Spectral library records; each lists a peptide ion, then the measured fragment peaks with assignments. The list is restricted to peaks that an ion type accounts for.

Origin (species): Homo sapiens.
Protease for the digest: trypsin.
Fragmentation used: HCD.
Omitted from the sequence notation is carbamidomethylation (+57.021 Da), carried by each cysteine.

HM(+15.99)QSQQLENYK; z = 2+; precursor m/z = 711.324
101.070	33	imm. Q
110.071	554	imm. H
129.102	97	y1-H2O
130.086	90	y1-NH3
136.075	212	imm. Y
147.112	207	y1
221.103	151	b2-CH4SO
244.093	43	internal-EN
285.101	254	b2
310.175	202	y2
349.163	45	b3-CH4SO
378.657	78	b6 2+
395.151	32	b3-H2O
407.195	64	y3-NH3
413.164	34	b3
424.216	147	y3
435.204	49	b7 2+
553.262	110	y4
628.261	67	b5
666.342	87	y5
679.327	999	prec-CH4SO 2+
702.333	56	prec-H2O 2+
702.813	146	prec-NH3 2+
756.309	170	b6
794.418	54	y6
869.392	118	b7
998.434	145	b8
1009.488	126	y8
1120.524	80	y9-NH3
1137.547	252	y9
1220.588	148	y10-CH4SO
Confidence: very high

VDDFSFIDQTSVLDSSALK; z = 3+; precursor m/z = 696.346
101.072	168	imm. Q
120.081	579	imm. F
129.102	291	y1-H2O
130.086	136	y1-NH3
147.113	240	y1
187.108	259	a2
201.123	140	y4-NH3 2+
215.103	222	b2
260.197	138	y2
330.130	385	b3
505.298	326	y5
546.218	130	b5-H2O
620.325	493	y6
711.300	180	b6
733.409	999	y7
832.477	382	y8
919.509	543	y9
1020.558	339	y10
Confidence: very high

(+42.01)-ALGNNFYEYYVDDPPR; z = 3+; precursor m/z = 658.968
120.081	52	imm. F
136.076	619	imm. Y
175.119	113	y1
215.103	27	internal-VD
235.144	53	internal-YV-CO
263.139	28	internal-YV
272.172	30	y2
293.114	27	internal-YE
299.140	45	internal-YY-CO
327.135	23	internal-YY
330.130	16	internal-VDD
351.215	53	y3-H2O
352.200	14	y3-NH3
369.225	999	y3
378.167	13	internal-YVD
484.253	98	y4
599.279	248	y5
698.348	205	y6
843.396	19	y7-H2O
861.413	86	y7
933.408	16	b8-H2O
934.398	39	b8-NH3
951.426	62	b8
1024.474	25	y8
1096.472	14	b9-H2O
1097.462	44	b9-NH3
1114.483	58	b9
1260.527	16	b10-NH3
1277.546	15	b10
Confidence: very high

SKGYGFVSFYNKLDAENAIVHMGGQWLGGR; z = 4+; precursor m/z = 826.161
110.072	585	imm. H
120.081	664	imm. F
136.076	797	imm. Y
159.092	147	imm. W
171.112	141	internal-LG
198.124	156	b2-H2O
216.134	939	b2
436.218	143	b4
549.767	542	y10 2+
599.303	226	y11 2+
640.314	150	b6
739.374	256	b7
746.387	235	b13 2+
748.376	169	y14 2+
773.402	172	y7
781.057	186	b21 3+
812.898	153	y15 2+
813.398	211	y8-NH3
821.919	221	prec-NH3 4+
830.426	942	y8
848.416	292	y16 2+
855.081	186	y23 3+
888.115	165	y24 3+
905.939	651	y17 2+
956.150	282	y26 3+
956.481	698	y26 3+ isotope
961.469	682	y9
962.476	947	y18 2+
973.492	193	b9
996.493	204	b18 2+
1010.499	165	y27 3+
1029.510	999	y28 3+
1044.030	189	b19-H2O 2+
1083.543	160	y20 2+
1098.527	555	y10
1136.523	149	b10
1197.593	246	y11
1250.576	157	b11
1282.147	166	y23 2+
Confidence: very high

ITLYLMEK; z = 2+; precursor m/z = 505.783
129.102	22	y1-H2O
187.144	378	a2
197.128	61	b2-H2O
215.139	477	b2
310.212	158	b3-H2O
407.195	34	y3
520.281	162	y4
683.343	429	y5
796.428	999	y6
897.479	584	y7
Confidence: very high